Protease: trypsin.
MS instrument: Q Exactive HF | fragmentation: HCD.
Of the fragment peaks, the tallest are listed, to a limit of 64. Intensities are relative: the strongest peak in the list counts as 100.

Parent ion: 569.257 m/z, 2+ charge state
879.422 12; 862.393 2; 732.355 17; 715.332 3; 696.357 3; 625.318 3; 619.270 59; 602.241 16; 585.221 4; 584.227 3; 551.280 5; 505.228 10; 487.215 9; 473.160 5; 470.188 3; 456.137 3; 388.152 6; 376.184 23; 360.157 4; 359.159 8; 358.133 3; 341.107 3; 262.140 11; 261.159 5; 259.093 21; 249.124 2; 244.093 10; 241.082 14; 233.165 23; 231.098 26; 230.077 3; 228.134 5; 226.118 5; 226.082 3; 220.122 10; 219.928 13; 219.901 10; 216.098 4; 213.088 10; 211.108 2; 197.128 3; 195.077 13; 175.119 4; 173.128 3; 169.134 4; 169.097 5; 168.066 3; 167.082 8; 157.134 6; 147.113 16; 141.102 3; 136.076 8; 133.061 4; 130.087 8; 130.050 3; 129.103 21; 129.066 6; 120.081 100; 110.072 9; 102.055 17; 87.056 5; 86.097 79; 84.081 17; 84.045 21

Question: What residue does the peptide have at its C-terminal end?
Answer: Lysine, written K.

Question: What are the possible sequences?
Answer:
1. EEFINENDK (99%)

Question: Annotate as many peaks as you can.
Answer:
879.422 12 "y7"; 862.393 2 "y7-17"; 732.355 17 "y6"; 715.332 3 "y6-17"; 696.357 3 "?"; 625.318 3 "?"; 619.270 59 "y5"; 602.241 16 "y5-17"; 585.221 4 "?"; 584.227 3 "?"; 551.280 5 "?"; 505.228 10 "y4"; 487.215 9 "y4-18"; 473.160 5 "NEND internal"; 470.188 3 "?"; 456.137 3 "?"; 388.152 6 "b3-18"; 376.184 23 "y3"; 360.157 4 "?"; 359.159 8 "y3-17"; 358.133 3 "?"; 341.107 3 "?"; 262.140 11 "y2"; 261.159 5 "FI internal"; 259.093 21 "b2"; 249.124 2 "?"; 244.093 10 "NE internal"; 241.082 14 "b2-18"; 233.165 23 "FI-28 internal"; 231.098 26 "a2"; 230.077 3 "ND internal"; 228.134 5 "IN internal"; 226.118 5 "?"; 226.082 3 "NE-18 internal"; 220.122 10 "?"; 219.928 13 "?"; 219.901 10 "?"; 216.098 4 "NE-28 internal"; 213.088 10 "?"; 211.108 2 "?"; 197.128 3 "?"; 195.077 13 "?"; 175.119 4 "?"; 173.128 3 "?"; 169.134 4 "?"; 169.097 5 "?"; 168.066 3 "?"; 167.082 8 "?"; 157.134 6 "?"; 147.113 16 "y1"; 141.102 3 "?"; 136.076 8 "?"; 133.061 4 "?"; 130.087 8 "y1-17"; 130.050 3 "?"; 129.103 21 "y1-18"; 129.066 6 "?"; 120.081 100 "imm(F)"; 110.072 9 "?"; 102.055 17 "a1"; 87.056 5 "imm(N)"; 86.097 79 "imm(L/I)"; 84.081 17 "imm(K-17)"; 84.045 21 "imm(E-18)"

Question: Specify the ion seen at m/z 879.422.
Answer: m/z 879.422: y7, the last 7 residues (FINENDK), charge 1+.

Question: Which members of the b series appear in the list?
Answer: b2.